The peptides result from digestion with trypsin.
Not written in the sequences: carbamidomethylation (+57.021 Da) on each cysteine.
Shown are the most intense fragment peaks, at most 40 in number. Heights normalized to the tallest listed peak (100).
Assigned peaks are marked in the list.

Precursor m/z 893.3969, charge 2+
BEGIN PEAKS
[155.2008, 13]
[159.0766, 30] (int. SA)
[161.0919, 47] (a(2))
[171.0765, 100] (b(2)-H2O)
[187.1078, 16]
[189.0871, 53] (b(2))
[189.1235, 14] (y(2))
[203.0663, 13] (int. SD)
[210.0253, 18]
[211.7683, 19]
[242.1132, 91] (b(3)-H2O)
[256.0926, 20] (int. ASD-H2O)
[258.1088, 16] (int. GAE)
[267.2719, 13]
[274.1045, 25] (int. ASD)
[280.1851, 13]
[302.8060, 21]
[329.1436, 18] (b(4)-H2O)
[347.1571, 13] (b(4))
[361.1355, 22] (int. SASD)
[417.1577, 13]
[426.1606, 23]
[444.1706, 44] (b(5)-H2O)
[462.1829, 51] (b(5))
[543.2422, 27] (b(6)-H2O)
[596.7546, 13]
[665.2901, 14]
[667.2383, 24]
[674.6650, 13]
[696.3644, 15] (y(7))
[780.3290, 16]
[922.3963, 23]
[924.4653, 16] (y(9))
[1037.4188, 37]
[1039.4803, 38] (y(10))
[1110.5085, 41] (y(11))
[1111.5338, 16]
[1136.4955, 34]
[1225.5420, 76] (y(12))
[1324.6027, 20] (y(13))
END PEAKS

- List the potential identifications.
  TSASDVDADNNHLGAEVA 99%

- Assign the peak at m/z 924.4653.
  The ion observed at m/z 924.4653 is y(9). It represents the last 9 residues (NNHLGAEVA), charge 1+.